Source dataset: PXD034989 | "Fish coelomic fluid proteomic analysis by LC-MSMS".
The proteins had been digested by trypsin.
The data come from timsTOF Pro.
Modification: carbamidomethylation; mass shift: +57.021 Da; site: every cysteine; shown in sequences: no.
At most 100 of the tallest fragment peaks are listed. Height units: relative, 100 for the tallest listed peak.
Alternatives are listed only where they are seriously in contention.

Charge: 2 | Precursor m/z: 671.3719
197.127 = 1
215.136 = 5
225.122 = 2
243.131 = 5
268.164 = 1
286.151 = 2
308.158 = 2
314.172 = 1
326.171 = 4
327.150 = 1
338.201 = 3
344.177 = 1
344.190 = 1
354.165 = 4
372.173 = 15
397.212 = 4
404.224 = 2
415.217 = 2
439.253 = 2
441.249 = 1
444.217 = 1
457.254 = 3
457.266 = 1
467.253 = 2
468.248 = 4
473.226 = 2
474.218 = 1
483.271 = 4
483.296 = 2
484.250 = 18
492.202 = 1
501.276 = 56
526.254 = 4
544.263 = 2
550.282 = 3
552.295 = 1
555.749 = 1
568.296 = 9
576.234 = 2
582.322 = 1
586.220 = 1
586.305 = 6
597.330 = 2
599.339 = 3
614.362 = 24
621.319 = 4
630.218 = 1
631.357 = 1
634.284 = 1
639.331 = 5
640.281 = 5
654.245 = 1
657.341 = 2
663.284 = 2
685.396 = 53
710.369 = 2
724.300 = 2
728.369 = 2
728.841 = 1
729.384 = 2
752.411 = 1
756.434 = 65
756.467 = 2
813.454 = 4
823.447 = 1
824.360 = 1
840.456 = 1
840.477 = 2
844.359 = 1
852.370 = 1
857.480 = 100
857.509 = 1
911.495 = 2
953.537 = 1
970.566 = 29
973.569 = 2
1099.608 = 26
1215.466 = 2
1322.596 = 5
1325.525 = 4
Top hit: EIELTAALPTQR, 0.50; or EIEITAALPTQR, 0.50
These differ only by I and L, which have the same mass.
Measured neutral mass: 1340.729 Da
Peak annotations under the best match:
404.224  y3
501.276  y4
614.362  y5
685.396  y6
756.434  y7
857.480  y8
970.566  y9
1099.608  y10
243.131  b2
372.173  b3
586.305  b5
657.341  b6
286.151  y2-NH3
483.271  y4-H2O
484.250  y4-NH3
597.330  y5-NH3
840.456  y8-NH3
953.537  y9-NH3
225.122  b2-H2O
354.165  b3-H2O
467.253  b4-H2O
568.296  b5-H2O
639.331  b6-H2O
710.369  b7-H2O
823.447  b8-H2O
215.136  a2
344.177  a3
415.217  internal ELTA
457.266  internal IELT